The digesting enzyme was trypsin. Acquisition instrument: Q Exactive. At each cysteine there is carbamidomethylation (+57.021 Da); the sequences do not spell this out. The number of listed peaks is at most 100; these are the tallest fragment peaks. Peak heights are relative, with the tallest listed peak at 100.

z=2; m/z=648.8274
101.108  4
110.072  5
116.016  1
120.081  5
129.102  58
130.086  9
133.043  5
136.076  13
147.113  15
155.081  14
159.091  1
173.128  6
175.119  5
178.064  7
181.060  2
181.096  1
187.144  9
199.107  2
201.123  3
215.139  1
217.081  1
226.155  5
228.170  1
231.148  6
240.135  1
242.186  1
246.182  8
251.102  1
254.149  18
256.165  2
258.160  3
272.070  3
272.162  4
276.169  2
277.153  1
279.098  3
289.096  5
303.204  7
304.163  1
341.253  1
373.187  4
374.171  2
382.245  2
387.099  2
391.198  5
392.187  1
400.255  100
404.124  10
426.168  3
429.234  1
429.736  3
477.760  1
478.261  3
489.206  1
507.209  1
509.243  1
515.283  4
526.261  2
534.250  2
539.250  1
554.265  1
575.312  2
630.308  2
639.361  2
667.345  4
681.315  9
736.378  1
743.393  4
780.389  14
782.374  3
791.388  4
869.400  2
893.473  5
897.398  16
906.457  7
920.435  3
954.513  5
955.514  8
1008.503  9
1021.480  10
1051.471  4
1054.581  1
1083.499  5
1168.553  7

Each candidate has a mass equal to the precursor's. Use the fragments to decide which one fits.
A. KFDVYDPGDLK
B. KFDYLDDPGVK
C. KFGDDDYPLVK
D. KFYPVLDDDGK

B, that is, KFDYLDDPGVK.

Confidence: confident
Labelled peaks:
  101.108 a1
  120.081 imm(F)
  129.102 y1-H2O
  130.086 y1-NH3
  136.076 imm(Y)
  147.113 y1
  155.081 internal PG
  228.170 y2-H2O
  246.182 y2
  251.102 internal DY-CO
  254.149 internal PGV
  258.160 b2-H2O
  276.169 b2
  277.153 internal YL
  279.098 internal DY
  303.204 y3
  373.187 b3-H2O
  374.171 b3-NH3
  382.245 y4-H2O
  391.198 b3
  400.255 y4
  426.168 internal FDY
  507.209 internal DYLD
  515.283 y5
  539.250 internal FDYL
  554.265 b4
  630.308 y6
  667.345 b5
  743.393 y7
  782.374 b6
  869.400 a7
  897.398 b7
  906.457 y8
  1021.480 y9
  1051.471 b9
  1168.553 y10